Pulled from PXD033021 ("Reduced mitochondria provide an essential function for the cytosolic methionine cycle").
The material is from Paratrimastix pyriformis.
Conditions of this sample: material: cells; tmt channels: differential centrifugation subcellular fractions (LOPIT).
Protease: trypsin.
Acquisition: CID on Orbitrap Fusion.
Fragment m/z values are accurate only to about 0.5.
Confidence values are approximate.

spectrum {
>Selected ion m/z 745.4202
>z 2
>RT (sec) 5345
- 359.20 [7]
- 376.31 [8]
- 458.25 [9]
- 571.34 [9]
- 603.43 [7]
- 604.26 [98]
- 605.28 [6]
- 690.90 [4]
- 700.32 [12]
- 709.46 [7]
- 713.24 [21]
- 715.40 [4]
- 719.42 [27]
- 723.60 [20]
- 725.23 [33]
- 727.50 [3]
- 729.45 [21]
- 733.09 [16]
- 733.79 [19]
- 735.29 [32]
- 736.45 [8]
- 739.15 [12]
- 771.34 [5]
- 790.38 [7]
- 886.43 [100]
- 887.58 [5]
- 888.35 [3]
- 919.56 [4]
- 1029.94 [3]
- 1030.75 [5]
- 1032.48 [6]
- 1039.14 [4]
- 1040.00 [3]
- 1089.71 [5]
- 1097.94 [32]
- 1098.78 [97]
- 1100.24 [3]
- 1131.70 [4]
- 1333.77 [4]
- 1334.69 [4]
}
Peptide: [TMT6plex]-EVLEADPMK[TMT6plex]
Estimated probability: 0.99
Alternative assignments: nothing close
Calculated monoisotopic mass: 1488.8264 Da
Explained intensity: 44%
Cleavages seen: 7 of 8
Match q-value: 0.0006
Organism: Paratrimastix pyriformis
Order not shown by the fragments: P7-M8
Peak identities: 376.31 (y1+), 604.26 (y3+), 719.42 (y4+), 790.38 (y5+), 919.56 (y6+), 1032.48 (y7+), 1131.70 (y8+), 458.25 (b2+), 571.34 (b3+), 700.32 (b4+), 771.34 (b5+), 886.43 (b6+), 605.28 (y3+ M+1), 887.58 (b6+ M+1)